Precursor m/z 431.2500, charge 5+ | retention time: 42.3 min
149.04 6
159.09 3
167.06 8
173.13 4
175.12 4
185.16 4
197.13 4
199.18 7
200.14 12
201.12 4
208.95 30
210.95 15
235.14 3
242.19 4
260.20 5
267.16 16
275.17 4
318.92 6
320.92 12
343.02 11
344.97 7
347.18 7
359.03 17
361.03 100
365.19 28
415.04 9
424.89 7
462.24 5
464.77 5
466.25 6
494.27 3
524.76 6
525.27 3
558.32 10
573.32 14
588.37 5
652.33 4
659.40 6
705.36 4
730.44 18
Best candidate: ILKLPKEEDSANLKPSELK, 0.60
Identified fragments:
149.04 6 n/a
159.09 3 n/a
167.06 8 n/a
173.13 4 n/a
175.12 4 n/a
185.16 4 n/a
197.13 4 n/a
199.18 7 a(2)
200.14 12 n/a
201.12 4 n/a
208.95 30 n/a
210.95 15 n/a
235.14 3 n/a
242.19 4 y(2)-H2O
260.20 5 y(2)
267.16 16 n/a
275.17 4 n/a
318.92 6 n/a
320.92 12 n/a
343.02 11 n/a
344.97 7 n/a
347.18 7 n/a
359.03 17 n/a
361.03 100 n/a
365.19 28 n/a
415.04 9 n/a
424.89 7 n/a
462.24 5 n/a
464.77 5 y(8)^2
466.25 6 n/a
494.27 3 n/a
524.76 6 n/a
525.27 3 n/a
558.32 10 n/a
573.32 14 y(5)
588.37 5 n/a
652.33 4 n/a
659.40 6 n/a
705.36 4 n/a
730.44 18 n/a
Another precursor seems to contribute: HINPVAASLIQK, charge 3, m/z 430.92; its peaks: 275.17 = y(2) | 365.19 = b(3) | 462.24 = b(4) | 588.37 = y(5) | 730.44 = y(7)

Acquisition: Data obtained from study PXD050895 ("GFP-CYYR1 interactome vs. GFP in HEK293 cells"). Organism(s): Homo sapiens. Sample details: strain: HEK293; material: cell lysate; extract: GFP-Trap affinity pull-down. The sample was digested using trypsin. Mass spectrometer Q Exactive HF-X, fragmentation HCD.